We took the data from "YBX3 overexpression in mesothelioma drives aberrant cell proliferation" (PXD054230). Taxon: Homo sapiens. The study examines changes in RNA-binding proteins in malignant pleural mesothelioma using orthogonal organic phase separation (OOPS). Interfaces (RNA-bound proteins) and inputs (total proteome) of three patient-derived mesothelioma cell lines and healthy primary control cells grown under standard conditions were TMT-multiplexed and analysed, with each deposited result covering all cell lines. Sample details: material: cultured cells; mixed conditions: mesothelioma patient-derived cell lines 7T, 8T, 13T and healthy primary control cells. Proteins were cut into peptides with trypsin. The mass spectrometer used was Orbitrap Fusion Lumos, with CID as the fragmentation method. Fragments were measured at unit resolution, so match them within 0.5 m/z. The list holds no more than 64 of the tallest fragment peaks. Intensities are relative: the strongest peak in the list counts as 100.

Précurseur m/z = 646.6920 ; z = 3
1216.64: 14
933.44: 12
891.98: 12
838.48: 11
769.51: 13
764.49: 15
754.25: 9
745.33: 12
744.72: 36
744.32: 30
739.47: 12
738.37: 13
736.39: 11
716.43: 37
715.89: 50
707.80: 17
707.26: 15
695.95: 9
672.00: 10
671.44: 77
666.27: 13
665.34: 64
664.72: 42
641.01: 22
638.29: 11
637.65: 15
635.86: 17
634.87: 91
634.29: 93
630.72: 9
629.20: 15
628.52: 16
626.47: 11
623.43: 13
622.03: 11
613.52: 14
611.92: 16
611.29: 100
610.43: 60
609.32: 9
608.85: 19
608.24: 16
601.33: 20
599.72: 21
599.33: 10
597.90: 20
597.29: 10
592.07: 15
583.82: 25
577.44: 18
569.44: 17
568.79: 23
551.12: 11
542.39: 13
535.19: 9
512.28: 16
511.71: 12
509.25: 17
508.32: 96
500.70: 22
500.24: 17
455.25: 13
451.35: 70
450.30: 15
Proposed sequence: [TMTpro]-ETFQVLNMYGK[TMTpro] [firm, 99%]
Modified residues: a TMTpro tag on the N-terminus and a TMTpro tag on K11 | Monoisotopic mass: 1937.0578 Da | Mass error: -1.9 ppm | Share of listed intensity explained: 33% | Backbone bonds with an ion: 7 of 10 | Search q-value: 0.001 | Source protein: Transcription elongation factor SPT5 (SUPT5H, O00267) | Protein's organism: Homo sapiens | Observed mass: 1937.054 Da
Identified fragments: 451.35 = y1; 455.25 = b5++; 508.32 = y2; 509.25 = y2 isotope; 535.19 = b2; 568.79 = b7++; 629.20 = y8++; 634.29 = b8++; 641.01 = precursor-H2O+++; 671.44 = y3; 715.89 = b9++; 744.72 = b10++